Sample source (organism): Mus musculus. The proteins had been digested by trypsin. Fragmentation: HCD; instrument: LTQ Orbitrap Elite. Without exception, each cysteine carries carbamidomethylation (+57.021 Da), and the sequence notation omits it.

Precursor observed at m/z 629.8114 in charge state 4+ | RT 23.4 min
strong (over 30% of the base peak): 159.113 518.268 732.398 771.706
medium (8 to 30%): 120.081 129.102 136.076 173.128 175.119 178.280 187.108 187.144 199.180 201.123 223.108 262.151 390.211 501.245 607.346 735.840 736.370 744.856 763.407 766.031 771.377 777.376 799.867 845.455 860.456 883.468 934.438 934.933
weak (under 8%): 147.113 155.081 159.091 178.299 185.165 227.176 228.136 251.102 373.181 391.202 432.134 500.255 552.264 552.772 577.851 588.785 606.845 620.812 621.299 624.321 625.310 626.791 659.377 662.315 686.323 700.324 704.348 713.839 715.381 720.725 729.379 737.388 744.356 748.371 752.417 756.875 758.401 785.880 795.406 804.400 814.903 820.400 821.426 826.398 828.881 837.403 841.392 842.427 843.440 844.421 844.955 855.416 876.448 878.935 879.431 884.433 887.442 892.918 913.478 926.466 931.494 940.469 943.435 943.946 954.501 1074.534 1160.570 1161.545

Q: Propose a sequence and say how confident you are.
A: SVSDNDIRKYEMFAQTLQQSR, probability 99%

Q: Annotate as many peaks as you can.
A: 120.08: imm. F | 136.08: imm. Y | 159.11: a2 | 175.12: y1 | 187.11: b2 | 262.15: y2 | 373.18: y3-NH3 | 390.21: y3 | 432.13: internal-SDND | 500.26: y4-H2O | 501.25: y4-NH3 | 518.27: y4 | 625.31: prec-H2O++++ | 715.38: y6-NH3 | 732.40: y6 | 748.37: y18+++ | 777.38: y19+++ | 828.88: b14++ | 843.44: y7-NH3 | 860.46: y7 | 892.92: b15++ | 913.48: y8-H2O | 931.49: y8 | 934.44: b16-H2O++ | 934.93: b16-NH3++ | 943.44: b16++ | 1160.57: b10-H2O | 1161.55: b10-NH3

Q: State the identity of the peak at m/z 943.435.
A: The ion b16++ gives the peak at m/z 943.435; it corresponds to the first 16 residues (SVSDNDIRKYEMFAQT), charge 2+.

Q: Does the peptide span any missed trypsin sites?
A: The number of missed sites is 2: after R8 and K9.